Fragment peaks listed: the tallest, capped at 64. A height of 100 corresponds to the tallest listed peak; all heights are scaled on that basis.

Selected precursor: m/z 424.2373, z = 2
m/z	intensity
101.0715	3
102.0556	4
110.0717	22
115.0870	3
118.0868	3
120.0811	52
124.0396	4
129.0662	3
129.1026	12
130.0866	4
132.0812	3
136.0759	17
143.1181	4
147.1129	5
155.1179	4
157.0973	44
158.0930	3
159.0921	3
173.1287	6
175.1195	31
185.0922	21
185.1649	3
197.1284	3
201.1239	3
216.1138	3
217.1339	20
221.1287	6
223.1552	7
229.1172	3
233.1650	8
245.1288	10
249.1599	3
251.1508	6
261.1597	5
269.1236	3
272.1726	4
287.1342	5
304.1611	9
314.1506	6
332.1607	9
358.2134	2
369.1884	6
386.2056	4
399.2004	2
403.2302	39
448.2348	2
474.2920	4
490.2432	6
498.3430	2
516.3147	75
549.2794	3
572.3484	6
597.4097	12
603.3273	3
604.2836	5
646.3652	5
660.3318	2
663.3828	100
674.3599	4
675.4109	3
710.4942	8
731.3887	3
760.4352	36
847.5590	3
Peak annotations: 175.1195 -> y1 +R; 304.1611 -> y2 +E; 403.2302 -> y3 +V; 516.3147 -> y4 +L; 663.3828 -> y5 +F; 760.4352 -> y6 +P; 185.0922 -> b2 +SP; 332.1607 -> b3 +F; 158.0930 -> y1-NH3; 287.1342 -> y2-NH3; 386.2056 -> y3-NH3; 314.1506 -> b3-H2O; 157.0973 -> a2; 201.1239 -> VE-CO internal; 217.1339 -> PF-CO internal; 229.1172 -> VE internal; 233.1650 -> FL-CO internal; 245.1288 -> PF internal; 261.1597 -> FL internal; 358.2134 -> PFL internal; 102.0556 -> imm(E); 120.0811 -> imm(F)
Likeliest peptide: SPFLVER [secure]
Mods: none
Precursor error: +0.1 ppm
Share of listed intensity explained: 70%
Bond coverage: 6 of 6
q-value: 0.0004
Residues whose order the peaks leave open: none

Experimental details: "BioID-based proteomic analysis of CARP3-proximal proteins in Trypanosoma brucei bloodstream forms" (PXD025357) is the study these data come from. Sample source (organism): Trypanosoma brucei. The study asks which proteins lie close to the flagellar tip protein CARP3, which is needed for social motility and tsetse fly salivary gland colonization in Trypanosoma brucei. Peptides were produced with trypsin as the protease. Instrument for these spectra: Q Exactive. Where isotope peaks gave a fragment's charge, it was converted to its singly charged m/z.